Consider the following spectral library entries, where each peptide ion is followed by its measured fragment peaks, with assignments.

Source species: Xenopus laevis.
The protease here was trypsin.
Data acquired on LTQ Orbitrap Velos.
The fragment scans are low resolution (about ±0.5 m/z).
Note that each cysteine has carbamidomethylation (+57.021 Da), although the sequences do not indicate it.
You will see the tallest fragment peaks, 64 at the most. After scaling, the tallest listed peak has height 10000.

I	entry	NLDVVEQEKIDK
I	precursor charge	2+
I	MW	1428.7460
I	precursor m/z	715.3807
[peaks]
211.09 (773) <b2-NH3>
228.11 (1892) <b2>
262.29 (1227) <y2>
308.26 (867)
343.26 (2869) <b3>
344.32 (663)
375.39 (1592) <y3>
414.22 (665) <a4>
425.29 (806) <b4-NH3>
442.28 (2177) <b4>
443.30 (712) <b4 iso1>
485.38 (664) <y4-H2O>
503.29 (2883) <y4>
504.38 (637) <y4 iso1>
541.23 (978) <b5>
544.11 (1589)
544.77 (980)
601.86 (10000) <y10 2+>
614.48 (930)
632.27 (1624) <y5>
658.55 (3113) <y11 2+>
663.57 (1738)
678.88 (3779)
696.26 (1317)
697.50 (4871)
698.38 (3237)
705.50 (2683)
706.68 (4612) <precursor-H2O 2+>
743.47 (1208)
760.48 (2372) <y6>
761.50 (1055) <y6 iso1>
778.43 (648)
871.41 (1549) <y7-H2O>
872.48 (844) <y7-H2O iso1>
889.52 (5957) <y7>
890.52 (2446) <y7 iso1>
910.46 (782) <b8-NH3>
927.44 (1582) <b8>
970.53 (646) <y8-H2O>
974.53 (563)
983.20 (816)
984.20 (644)
988.53 (9917) <y8>
989.52 (3770) <y8 iso1>
990.62 (724)
1055.49 (690) <b9>
1087.52 (3193) <y9>
1088.55 (1880) <y9 iso1>
1121.56 (656)
1151.56 (731) <b10-NH3>
1168.54 (2681) <b10>
1169.56 (1403) <b10 iso1>
1185.54 (834) <y10-NH3>
1192.49 (710)
1202.50 (5327) <y10>
1203.57 (2937) <y10 iso1>
1204.58 (611)
1263.43 (581)
1266.55 (587) <b11-NH3>
1281.64 (721)
1282.52 (903)
1283.56 (2520) <b11>
1284.59 (1724) <b11 iso1>
1301.54 (561)
Assignment confidence: confident, 99%

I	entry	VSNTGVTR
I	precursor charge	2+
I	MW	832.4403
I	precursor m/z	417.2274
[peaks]
159.17 (304) <a2>
175.11 (467) <y1>
187.13 (745) <b2>
245.33 (105)
276.26 (378) <y2>
283.31 (107)
288.30 (150)
301.24 (156) <b3>
302.27 (121)
315.45 (533)
324.24 (338) <y6 2+>
329.07 (227)
375.33 (335) <y3>
384.28 (348) <b4-H2O>
399.46 (1034)
400.33 (844)
401.34 (978)
402.30 (920)
408.41 (10000) <precursor-H2O 2+>
409.25 (585)
432.32 (1664) <y4>
459.12 (139)
533.26 (788) <y5>
534.24 (229) <y5 iso1>
540.21 (115)
558.16 (134)
629.31 (172)
647.33 (2703) <y6>
648.36 (656) <y6 iso1>
734.41 (723) <y7>
735.43 (213) <y7 iso1>
Assignment confidence: confident, 99%